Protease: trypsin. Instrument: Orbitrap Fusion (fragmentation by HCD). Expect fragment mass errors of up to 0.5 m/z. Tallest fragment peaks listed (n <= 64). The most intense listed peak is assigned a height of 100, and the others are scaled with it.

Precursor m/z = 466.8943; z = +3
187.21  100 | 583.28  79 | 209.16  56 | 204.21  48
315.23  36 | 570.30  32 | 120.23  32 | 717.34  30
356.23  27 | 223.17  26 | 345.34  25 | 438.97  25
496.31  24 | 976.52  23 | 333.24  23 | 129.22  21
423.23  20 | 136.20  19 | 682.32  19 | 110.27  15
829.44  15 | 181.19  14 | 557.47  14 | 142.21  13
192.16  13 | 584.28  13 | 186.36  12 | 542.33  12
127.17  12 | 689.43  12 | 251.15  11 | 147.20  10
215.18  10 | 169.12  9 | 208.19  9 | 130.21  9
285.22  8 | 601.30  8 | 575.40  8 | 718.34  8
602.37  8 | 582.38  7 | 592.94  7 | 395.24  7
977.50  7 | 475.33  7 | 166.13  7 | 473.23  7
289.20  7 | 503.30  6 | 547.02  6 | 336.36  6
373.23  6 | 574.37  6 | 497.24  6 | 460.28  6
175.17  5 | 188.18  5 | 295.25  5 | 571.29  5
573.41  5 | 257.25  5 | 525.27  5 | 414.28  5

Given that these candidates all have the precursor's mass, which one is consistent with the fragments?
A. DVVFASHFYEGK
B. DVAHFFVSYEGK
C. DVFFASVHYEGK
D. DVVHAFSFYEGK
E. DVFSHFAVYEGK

Choose B, DVAHFFVSYEGK. Matched b and y fragment ions: 6 for A, 15 for B, 6 for C, 7 for D and 7 for E.

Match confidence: near certain, 99%
Ions assigned:
- imm. F, 120.23
- y_1-H2O, 129.22
- imm. Y, 136.20
- y_1, 147.20
- a_2, 187.21
- y_2, 204.21
- b_2, 215.18
- y_3-H2O, 315.23
- y_3, 333.24
- a_4, 395.24
- b_4, 423.23
- y_4, 496.31
- y_4 M+1, 497.24
- a_5, 542.33
- y_9^2, 557.47
- b_5, 570.30
- b_5 M+1, 571.29
- y_5, 583.28
- y_5 M+1, 584.28
- y_10^2, 592.94
- y_6, 682.32
- b_6, 717.34
- b_6 M+1, 718.34
- y_7, 829.44
- y_8, 976.52
- y_8 M+1, 977.50